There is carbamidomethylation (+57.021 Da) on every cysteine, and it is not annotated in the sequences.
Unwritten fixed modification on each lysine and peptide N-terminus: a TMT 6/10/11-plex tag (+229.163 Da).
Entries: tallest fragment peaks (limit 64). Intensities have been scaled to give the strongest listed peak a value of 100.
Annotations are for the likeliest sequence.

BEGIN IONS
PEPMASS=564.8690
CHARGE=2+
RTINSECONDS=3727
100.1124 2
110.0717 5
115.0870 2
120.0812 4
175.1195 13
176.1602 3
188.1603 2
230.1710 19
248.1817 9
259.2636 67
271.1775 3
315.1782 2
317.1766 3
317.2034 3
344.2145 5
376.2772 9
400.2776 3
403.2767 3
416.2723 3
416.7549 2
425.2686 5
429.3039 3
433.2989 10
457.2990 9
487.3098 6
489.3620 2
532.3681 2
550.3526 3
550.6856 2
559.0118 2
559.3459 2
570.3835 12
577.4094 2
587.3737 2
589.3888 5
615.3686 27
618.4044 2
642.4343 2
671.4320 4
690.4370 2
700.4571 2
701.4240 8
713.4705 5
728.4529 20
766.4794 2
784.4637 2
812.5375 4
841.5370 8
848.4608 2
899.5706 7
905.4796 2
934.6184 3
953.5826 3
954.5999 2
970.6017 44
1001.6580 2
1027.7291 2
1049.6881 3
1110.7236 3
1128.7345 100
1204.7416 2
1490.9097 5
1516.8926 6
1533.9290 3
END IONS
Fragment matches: y1+ at 175.1195, y5+ at 642.4343, y6+ at 713.4705, y7+ at 812.5375, b1+ at 317.2034, b2+ at 416.2723, b3+ at 487.3098, b4+ at 615.3686, b5+ at 728.4529, b6+ at 841.5370, y2-NH3+ at 271.1775, a4+ at 587.3737, a5+ at 700.4571, precursor+ at 1128.7345, intact tag at 230.1710
Sequence: SVAQIILR
Confidence: 99%
Formula: C48[13C]4H94N13[15N]O13
Explained intensity: 43%
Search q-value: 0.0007
Protein: Uncharacterized oxidoreductase YtbE (ytbE, O34678)
Location: 217-224
Taxon: Bacillus subtilis
Order not fixed by the main ion series: none

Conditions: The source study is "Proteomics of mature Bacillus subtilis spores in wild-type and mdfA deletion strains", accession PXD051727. The biological material was derived from Bacillus subtilis PY79. Conditions of this sample: strain: PY79; material: mature spores; extract: high pH reversed-phase peptide fraction; fraction: 7. The digesting enzyme was trypsin. What were the spectra measured on? Orbitrap Fusion.